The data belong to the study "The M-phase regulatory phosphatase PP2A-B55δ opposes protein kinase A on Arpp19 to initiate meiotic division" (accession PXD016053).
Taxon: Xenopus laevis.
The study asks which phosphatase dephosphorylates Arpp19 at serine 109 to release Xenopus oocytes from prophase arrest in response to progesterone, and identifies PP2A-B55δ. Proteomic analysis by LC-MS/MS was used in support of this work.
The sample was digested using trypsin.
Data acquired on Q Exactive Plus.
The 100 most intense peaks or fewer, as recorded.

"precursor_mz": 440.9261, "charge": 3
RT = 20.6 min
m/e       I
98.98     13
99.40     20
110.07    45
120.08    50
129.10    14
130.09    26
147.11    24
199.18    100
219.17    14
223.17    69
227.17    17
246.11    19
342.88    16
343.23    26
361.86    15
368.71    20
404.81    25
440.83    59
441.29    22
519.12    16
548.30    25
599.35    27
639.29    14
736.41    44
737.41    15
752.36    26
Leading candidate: LLSGTIHAGQPVK - 0.90
Elemental formula: C59H101N17O17; Monoisotopic mass: 1319.7561 Da; Error: +0.3 ppm; Matched intensity: 49%; Backbone bonds with an ion: 5 of 12; Neutral mass: 1319.756 Da
Peaks accounted for: 110.07 immonium H, 129.10 y1-H2O, 130.09 y1-NH3, 147.11 y1, 199.18 a2, 227.17 b2, 246.11 int SGT, 343.23 y3, 368.71 y7++, 599.35 y6, 736.41 y7, 737.41 y7 isotope